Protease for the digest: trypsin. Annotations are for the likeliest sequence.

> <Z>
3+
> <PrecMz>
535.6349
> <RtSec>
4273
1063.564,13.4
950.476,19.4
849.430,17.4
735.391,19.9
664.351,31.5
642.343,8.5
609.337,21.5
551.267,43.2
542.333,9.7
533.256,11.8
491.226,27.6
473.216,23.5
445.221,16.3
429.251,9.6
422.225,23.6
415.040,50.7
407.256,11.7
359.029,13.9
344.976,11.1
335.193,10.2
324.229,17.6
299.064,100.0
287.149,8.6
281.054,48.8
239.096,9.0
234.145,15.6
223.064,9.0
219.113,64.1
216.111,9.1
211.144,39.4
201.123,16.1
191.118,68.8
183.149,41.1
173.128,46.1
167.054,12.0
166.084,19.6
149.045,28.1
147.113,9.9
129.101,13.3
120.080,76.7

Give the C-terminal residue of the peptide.
The residue is lysine (K).

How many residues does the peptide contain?
Residues: 15.

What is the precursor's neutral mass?
The calculation (m/z − 1.00728) × 3 returns 1603.883 Da.

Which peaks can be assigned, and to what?
120.08 -> imm. F, 191.12 -> a(2), 219.11 -> b(2), 551.27 -> y(5), 183.15 -> LP-CO internal, 211.14 -> LP internal, 664.35 -> y(6), 422.23 -> y(4), 735.39 -> y(7), 950.48 -> y(9), 324.23 -> LPL internal, 849.43 -> y(8), 234.15 -> y(2), 1063.56 -> y(10), 129.10 -> y(1)-H2O, 533.26 -> y(5)-H2O, 335.19 -> y(3), 147.11 -> y(1), 542.33 -> b(5), 429.25 -> b(4)

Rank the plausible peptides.
AFLPLLTNALESTSK
Estimated confidence: 0.99

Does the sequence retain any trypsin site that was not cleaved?
The peptide contains none.

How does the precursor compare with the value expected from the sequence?
The theoretical m/z is 535.6347, which gives an error of +0.5 ppm.

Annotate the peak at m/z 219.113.
The m/z 219.113 peak is b(2), meaning the first 2 residues (AF), charge 1+.